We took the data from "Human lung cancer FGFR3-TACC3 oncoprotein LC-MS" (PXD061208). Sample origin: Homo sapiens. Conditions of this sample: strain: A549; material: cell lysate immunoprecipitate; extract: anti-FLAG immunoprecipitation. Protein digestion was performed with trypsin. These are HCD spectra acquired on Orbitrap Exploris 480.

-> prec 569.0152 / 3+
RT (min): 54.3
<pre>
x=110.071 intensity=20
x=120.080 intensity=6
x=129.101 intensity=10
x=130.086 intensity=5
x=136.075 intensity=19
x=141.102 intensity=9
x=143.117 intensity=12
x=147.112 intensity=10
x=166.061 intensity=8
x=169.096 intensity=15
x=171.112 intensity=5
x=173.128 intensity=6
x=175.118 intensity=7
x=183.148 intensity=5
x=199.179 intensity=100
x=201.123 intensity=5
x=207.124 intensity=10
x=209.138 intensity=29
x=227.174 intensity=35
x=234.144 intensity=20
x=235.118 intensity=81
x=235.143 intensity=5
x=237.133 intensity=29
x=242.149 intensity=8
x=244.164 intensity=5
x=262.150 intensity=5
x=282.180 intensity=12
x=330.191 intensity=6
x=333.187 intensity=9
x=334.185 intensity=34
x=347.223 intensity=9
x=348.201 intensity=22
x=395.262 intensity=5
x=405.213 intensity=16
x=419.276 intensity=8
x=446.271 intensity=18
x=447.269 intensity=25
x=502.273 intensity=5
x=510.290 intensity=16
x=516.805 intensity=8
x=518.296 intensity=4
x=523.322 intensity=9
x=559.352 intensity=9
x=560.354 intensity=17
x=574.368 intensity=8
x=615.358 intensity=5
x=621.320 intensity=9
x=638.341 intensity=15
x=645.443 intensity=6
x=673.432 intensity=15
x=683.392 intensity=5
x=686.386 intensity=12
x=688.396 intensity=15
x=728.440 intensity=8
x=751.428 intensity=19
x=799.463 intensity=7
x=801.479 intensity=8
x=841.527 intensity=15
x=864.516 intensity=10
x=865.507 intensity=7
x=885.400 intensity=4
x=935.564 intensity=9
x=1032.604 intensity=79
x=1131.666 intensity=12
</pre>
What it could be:
#1 LILPHVPAILQYLSK: 99%
PTMs: none
Precursor error: -5.9 ppm
Share of listed intensity explained: 82%
Backbone bonds with an ion: 12 of 14
Protein match: Small subunit processome component 20 homolog (UTP20, O75691)
Protein's organism: Homo sapiens
Order not shown by the fragments: P4-H5
Ions assigned:
<pre>
x=110.071 intensity=20 assignment=immonium H
x=120.080 intensity=6 assignment=none
x=129.101 intensity=10 assignment=y1-H2O
x=130.086 intensity=5 assignment=y1-NH3
x=136.075 intensity=19 assignment=immonium Y
x=141.102 intensity=9 assignment=int PA-CO
x=143.117 intensity=12 assignment=none
x=147.112 intensity=10 assignment=y1
x=166.061 intensity=8 assignment=none
x=169.096 intensity=15 assignment=int PA
x=171.112 intensity=5 assignment=none
x=173.128 intensity=6 assignment=int LS-CO
x=175.118 intensity=7 assignment=none
x=183.148 intensity=5 assignment=none
x=199.179 intensity=100 assignment=a2
x=201.123 intensity=5 assignment=int LS
x=207.124 intensity=10 assignment=int PH-CO
x=209.138 intensity=29 assignment=int HV-CO
x=227.174 intensity=35 assignment=b2
x=234.144 intensity=20 assignment=y2
x=235.118 intensity=81 assignment=int PH
x=235.143 intensity=5 assignment=none
x=237.133 intensity=29 assignment=int HV
x=242.149 intensity=8 assignment=int LQ
x=244.164 intensity=5 assignment=none
x=262.150 intensity=5 assignment=none
x=282.180 intensity=12 assignment=int PAI
x=330.191 intensity=6 assignment=none
x=333.187 intensity=9 assignment=none
x=334.185 intensity=34 assignment=int PHV
x=347.223 intensity=9 assignment=y3
x=348.201 intensity=22 assignment=int LPH
x=395.262 intensity=5 assignment=int PAIL
x=405.213 intensity=16 assignment=int LQY
x=419.276 intensity=8 assignment=none
x=446.271 intensity=18 assignment=none
x=447.269 intensity=25 assignment=int LPHV
x=502.273 intensity=5 assignment=int PHVPA
x=510.290 intensity=16 assignment=y4
x=516.805 intensity=8 assignment=y9 2+
x=518.296 intensity=4 assignment=int ILQY
x=523.322 intensity=9 assignment=int PAILQ
x=559.352 intensity=9 assignment=none
x=560.354 intensity=17 assignment=none
x=574.368 intensity=8 assignment=b5
x=615.358 intensity=5 assignment=int PHVPAI
x=621.320 intensity=9 assignment=y5-NH3
x=638.341 intensity=15 assignment=y5
x=645.443 intensity=6 assignment=a6
x=673.432 intensity=15 assignment=b6
x=683.392 intensity=5 assignment=y12 2+
x=686.386 intensity=12 assignment=int PAILQY
x=688.396 intensity=15 assignment=none
x=728.440 intensity=8 assignment=none
x=751.428 intensity=19 assignment=y6
x=799.463 intensity=7 assignment=none
x=801.479 intensity=8 assignment=none
x=841.527 intensity=15 assignment=b8
x=864.516 intensity=10 assignment=y7
x=865.507 intensity=7 assignment=none
x=885.400 intensity=4 assignment=none
x=935.564 intensity=9 assignment=y8
x=1032.604 intensity=79 assignment=y9
x=1131.666 intensity=12 assignment=y10
</pre>